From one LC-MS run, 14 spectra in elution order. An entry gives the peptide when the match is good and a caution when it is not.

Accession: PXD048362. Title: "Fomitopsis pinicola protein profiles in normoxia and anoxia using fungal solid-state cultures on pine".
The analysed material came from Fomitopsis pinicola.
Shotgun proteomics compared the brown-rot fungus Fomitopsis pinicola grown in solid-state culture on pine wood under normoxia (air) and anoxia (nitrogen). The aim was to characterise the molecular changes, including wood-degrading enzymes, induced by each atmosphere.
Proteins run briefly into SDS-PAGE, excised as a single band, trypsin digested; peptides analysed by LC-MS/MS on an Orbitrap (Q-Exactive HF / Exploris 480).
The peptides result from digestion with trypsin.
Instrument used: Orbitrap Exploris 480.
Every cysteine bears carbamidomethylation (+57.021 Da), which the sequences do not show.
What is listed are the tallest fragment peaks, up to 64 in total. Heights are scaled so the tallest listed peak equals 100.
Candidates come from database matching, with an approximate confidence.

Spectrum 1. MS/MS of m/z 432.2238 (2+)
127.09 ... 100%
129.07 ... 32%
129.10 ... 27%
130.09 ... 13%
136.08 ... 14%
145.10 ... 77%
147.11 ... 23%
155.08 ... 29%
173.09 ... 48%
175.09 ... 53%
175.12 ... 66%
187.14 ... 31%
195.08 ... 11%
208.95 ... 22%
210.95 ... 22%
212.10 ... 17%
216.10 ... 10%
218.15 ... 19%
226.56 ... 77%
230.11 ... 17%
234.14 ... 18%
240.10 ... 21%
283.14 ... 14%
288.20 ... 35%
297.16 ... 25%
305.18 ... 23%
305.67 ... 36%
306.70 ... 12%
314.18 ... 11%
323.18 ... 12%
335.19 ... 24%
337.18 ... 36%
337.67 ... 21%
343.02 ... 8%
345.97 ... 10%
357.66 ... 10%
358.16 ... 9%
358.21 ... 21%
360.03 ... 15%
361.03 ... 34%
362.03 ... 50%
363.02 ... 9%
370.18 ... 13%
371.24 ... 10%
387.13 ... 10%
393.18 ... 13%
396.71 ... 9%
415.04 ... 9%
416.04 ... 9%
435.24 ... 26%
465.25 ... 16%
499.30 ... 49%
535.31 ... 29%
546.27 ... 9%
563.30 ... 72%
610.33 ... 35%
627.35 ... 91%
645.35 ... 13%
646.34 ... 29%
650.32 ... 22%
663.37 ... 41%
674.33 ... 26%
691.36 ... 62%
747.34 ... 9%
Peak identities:
175.12 y1 +R
288.20 y2 +L
435.24 y3 +M(+15.99)
563.30 y4 +Q
691.36 y5 +Q
396.71 y6 2+ +T
173.09 b2 +AT
371.24 y3-CH4SO
499.30 y4-CH4SO
546.27 y4-NH3
627.35 y5-CH4SO
674.33 y5-NH3
337.67 y5-NH3 2+
155.08 b2-H2O
283.14 b3-H2O
145.10 a2
Call: ATQQM(+15.99)LR - very strong, 99%

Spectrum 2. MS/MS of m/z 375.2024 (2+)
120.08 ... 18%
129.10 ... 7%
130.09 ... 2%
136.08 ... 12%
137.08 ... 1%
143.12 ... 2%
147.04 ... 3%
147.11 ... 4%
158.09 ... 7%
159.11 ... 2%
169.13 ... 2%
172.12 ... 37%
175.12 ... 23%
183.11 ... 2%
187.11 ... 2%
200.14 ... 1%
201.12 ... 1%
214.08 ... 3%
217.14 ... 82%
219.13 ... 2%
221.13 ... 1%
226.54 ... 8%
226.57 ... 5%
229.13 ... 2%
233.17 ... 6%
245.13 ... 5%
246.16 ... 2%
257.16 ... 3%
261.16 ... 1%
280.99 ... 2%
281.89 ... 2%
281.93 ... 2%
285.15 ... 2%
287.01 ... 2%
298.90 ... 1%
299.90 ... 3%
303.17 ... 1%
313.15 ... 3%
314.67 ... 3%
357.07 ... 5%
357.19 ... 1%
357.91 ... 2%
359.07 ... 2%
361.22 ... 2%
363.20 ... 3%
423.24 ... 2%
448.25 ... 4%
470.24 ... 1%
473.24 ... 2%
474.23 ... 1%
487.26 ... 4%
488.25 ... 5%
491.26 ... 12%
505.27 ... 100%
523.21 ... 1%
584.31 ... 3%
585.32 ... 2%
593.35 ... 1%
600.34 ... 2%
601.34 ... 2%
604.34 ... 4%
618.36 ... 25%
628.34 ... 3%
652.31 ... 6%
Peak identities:
175.12 y1 +R
361.22 y3 +SV
448.25 y4 +S
505.27 y5 +G
618.36 y6 +I
245.13 b2 +MI
158.09 y1-NH3
257.16 y2-NH3
487.26 y5-H2O
488.25 y5-NH3
600.34 y6-H2O
217.14 a2
159.11 internal SV-CO
187.11 internal SV
Call: MIGSSVR - strong, 95%

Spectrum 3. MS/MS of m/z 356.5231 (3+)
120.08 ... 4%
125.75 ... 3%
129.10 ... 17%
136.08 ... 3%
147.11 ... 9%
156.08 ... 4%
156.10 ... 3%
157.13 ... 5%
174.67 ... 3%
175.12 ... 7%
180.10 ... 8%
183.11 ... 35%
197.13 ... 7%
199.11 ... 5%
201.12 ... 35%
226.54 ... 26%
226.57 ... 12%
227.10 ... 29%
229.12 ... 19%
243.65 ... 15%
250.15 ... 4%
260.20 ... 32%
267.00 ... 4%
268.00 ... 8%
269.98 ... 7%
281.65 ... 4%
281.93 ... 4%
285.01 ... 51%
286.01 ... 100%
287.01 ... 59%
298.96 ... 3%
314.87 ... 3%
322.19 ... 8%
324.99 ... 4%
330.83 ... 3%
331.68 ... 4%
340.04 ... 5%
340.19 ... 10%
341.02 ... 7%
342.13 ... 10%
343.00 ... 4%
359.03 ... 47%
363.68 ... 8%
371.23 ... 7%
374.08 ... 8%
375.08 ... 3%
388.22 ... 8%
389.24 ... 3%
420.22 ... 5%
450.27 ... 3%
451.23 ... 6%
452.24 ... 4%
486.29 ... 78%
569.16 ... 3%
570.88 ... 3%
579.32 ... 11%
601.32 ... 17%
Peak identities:
175.12 y1 +R
322.19 y2 +F
451.23 y3 +E
579.32 y4 +K
363.68 y5 2+ +M(+15.99)
420.22 y6 2+ +L
229.12 b2 +EV
281.65 y4-NH3 2+
331.68 y5-CH4SO 2+
388.22 y6-CH4SO 2+
201.12 a2
120.08 immonium F
Call: EVLM(+15.99)KEFR - strong, 90%

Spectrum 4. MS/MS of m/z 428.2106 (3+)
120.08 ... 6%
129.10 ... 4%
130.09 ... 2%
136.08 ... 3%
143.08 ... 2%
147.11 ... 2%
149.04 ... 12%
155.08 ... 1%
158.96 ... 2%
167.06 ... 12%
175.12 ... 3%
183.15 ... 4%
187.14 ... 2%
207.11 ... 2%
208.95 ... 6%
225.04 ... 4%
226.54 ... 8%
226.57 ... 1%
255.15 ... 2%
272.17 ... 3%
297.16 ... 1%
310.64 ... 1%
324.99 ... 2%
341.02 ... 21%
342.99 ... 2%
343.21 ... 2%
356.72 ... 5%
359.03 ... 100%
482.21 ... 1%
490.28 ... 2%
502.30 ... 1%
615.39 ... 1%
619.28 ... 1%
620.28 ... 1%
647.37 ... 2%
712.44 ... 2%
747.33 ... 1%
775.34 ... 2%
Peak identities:
175.12 y1 +R
272.17 y2 +P
343.21 y3 +A
490.28 y4 +F
255.15 y2-NH3
775.34 b7-H2O
120.08 immonium F
136.08 immonium Y
Call: EAYRGSEFAPR - strong, 90%

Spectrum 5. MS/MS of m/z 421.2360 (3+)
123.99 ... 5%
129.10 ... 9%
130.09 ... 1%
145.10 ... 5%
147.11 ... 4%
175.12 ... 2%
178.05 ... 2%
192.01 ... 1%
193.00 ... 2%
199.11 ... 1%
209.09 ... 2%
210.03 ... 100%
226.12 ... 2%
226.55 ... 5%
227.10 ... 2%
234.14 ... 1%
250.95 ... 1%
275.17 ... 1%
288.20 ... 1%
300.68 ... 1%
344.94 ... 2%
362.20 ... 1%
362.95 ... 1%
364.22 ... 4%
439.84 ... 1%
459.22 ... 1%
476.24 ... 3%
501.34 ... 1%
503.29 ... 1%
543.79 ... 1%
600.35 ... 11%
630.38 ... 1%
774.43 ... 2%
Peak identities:
147.11 y1 +K
275.17 y3 +GA
362.20 y4 +S
476.24 y5 +N
129.10 y1-H2O
130.09 y1-NH3
459.22 y5-NH3
Call: KM(+15.99)VINALNSGAK - strong, 90%

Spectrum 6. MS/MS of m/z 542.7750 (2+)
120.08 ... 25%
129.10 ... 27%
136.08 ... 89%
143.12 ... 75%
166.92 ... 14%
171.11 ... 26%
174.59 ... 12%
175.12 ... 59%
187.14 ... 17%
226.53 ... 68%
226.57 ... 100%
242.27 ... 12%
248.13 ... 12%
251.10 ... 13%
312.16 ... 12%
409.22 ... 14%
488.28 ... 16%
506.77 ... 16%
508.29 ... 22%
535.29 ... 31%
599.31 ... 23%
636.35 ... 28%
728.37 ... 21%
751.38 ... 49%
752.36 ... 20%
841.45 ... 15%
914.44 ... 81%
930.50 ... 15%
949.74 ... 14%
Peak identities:
175.12 y1 +R
409.22 y3 +YA
508.29 y4 +V
636.35 y5 +Q
751.38 y6 +D
914.44 y7 +Y
171.11 b2 +AV
143.12 a2
136.08 immonium Y
Call: AVYDQVYAR - very strong, 99%

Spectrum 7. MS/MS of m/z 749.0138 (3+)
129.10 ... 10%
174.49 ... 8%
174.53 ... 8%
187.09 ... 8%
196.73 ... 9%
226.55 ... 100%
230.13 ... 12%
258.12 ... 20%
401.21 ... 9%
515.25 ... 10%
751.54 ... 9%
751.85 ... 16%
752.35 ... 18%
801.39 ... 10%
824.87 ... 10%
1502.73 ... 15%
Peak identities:
1502.73 y15
751.85 y15 2+
801.39 y16 2+ +V
258.12 b2 +AW
129.10 y1-H2O
230.13 a2
752.35 y15 2+ 13C
Call: AWEAGEVPDDDKGAGEAVETAK - weak, 60% or another sequence or form - weak, 40%

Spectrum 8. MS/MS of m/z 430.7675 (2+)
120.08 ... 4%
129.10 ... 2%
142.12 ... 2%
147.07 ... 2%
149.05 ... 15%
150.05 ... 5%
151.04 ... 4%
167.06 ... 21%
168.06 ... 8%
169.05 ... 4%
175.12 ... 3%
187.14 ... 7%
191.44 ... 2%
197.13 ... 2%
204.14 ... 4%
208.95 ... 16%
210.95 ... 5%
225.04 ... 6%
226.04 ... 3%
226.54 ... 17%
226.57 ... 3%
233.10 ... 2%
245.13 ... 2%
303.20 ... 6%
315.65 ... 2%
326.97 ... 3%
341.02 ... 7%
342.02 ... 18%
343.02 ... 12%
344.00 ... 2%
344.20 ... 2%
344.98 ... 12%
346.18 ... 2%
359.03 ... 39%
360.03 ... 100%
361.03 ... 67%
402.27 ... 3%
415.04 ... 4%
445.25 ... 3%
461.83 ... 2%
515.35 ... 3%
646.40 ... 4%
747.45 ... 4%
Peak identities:
204.14 y2 +GK
303.20 y3 +V
402.27 y4 +V
515.35 y5 +I
646.40 y6 +M
747.45 y7 +T
346.18 b3 +ITM
129.10 y1-H2O
197.13 b2-H2O
187.14 a2
Call: ITMIVVGK - strong, 90%

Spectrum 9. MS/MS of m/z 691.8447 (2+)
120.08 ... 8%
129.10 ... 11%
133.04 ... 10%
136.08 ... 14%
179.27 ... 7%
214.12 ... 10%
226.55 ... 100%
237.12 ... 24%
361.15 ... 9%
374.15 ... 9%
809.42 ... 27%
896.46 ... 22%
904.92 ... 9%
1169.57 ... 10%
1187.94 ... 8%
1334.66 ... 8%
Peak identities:
809.42 y7
896.46 y8 +S
1169.57 y10 +CL
214.12 b2 +VN
374.15 b3 +C
129.10 y1-H2O
361.15 internal CLS
133.04 immonium C(cam)
136.08 immonium Y
Call: VNCLSPGYMLTK - strong, 90%

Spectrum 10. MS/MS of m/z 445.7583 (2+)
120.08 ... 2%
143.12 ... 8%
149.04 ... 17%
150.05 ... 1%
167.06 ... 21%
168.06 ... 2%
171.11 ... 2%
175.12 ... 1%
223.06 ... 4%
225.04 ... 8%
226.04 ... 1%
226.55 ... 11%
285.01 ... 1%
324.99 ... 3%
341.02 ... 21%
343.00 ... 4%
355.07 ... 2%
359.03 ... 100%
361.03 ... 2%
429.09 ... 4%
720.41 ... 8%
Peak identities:
175.12 y1 +R
720.41 y6
171.11 b2 +GI
143.12 a2
120.08 immonium F
Call: GIGFELVR - strong, 90%

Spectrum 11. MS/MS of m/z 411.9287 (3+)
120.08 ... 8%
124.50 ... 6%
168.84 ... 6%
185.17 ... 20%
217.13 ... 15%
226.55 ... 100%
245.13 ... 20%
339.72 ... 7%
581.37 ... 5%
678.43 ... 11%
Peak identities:
581.37 y5
678.43 y6 +P
339.72 y6 2+
185.17 a2
120.08 immonium F
Call: LVPFVPALHLK - weak, 60% or another sequence or form - weak, 40%

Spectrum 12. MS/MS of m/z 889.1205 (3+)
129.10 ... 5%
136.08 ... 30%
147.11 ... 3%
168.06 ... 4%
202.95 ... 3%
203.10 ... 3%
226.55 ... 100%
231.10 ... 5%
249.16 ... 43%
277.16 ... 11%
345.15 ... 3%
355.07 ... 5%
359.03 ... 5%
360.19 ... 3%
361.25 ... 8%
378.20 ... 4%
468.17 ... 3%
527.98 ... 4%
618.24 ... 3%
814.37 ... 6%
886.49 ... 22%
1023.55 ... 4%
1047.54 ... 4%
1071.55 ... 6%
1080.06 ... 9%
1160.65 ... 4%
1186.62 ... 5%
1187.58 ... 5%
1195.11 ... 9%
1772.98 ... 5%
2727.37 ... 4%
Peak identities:
147.11 y1 +K
361.25 y3 +TI
1160.65 y10
886.49 y16 2+
1080.06 y20 2+
1195.11 y22 2+ +TE
277.16 b2 +YI
378.20 b3 +T
129.10 y1-H2O
1071.55 y20-NH3 2+
360.19 b3-H2O
249.16 a2
203.10 internal TE-CO
231.10 internal TE
136.08 immonium Y
Call: YITENGTDPITGDKLEESDLITIK - strong, 90%

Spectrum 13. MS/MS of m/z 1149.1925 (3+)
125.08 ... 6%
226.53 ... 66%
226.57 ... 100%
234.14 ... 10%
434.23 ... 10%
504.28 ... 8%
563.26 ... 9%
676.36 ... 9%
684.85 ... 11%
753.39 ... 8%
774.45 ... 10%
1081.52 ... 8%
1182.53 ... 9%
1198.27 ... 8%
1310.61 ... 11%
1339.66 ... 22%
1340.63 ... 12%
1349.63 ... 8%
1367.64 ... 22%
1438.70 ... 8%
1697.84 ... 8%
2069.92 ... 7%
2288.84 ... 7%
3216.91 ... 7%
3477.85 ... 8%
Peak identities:
234.14 y2 +SK
434.23 y4 +AE
563.26 y5 +E
676.36 y6 +I
1081.52 y9 +FEE
1182.53 y10 +T
1310.61 y12 +GA
1367.64 y13 +G
504.28 b5
1349.63 y13-H2O
Call: VGISFVSEEQACQNAETEVGGATFEEIEAESK - strong, 90%

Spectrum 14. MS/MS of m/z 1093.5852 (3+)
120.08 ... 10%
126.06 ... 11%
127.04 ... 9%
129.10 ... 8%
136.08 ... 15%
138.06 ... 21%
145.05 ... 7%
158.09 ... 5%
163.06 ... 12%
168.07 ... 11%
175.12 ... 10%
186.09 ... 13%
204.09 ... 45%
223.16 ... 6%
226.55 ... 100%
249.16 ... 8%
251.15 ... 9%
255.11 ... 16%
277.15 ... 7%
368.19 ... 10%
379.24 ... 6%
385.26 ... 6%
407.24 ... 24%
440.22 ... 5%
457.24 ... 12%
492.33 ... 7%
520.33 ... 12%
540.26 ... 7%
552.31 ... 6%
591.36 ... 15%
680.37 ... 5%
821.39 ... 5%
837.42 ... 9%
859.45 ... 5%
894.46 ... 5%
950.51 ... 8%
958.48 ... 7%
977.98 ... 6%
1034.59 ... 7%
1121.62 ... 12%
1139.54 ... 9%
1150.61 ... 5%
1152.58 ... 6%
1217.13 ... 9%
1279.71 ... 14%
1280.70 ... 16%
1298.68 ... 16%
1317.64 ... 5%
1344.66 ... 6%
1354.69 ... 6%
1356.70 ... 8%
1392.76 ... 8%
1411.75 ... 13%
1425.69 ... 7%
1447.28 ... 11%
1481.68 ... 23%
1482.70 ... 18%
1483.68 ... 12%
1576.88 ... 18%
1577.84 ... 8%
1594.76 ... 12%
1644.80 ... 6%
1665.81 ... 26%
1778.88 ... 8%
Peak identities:
680.37 y6
1034.59 y10
1121.62 y11 +S
1279.71 y13 +SA
1392.76 y14 +I
1217.13 y24 2+
1298.68 y25 2+ +Y
1411.75 y27 2+ +LL
1447.28 y28 2+ +A
186.09 b2 +NA
457.24 b5 +SIA
894.46 b17 2+
129.10 y1-H2O
255.11 b3-H2O
368.19 b4-H2O
440.22 b5-NH3
552.31 b6-H2O
958.48 b9-NH3
158.09 a2
120.08 immonium F
136.08 immonium Y
Call: NASIALLYEDAVRNEGAVISASGALINFSGKK - strong, 90%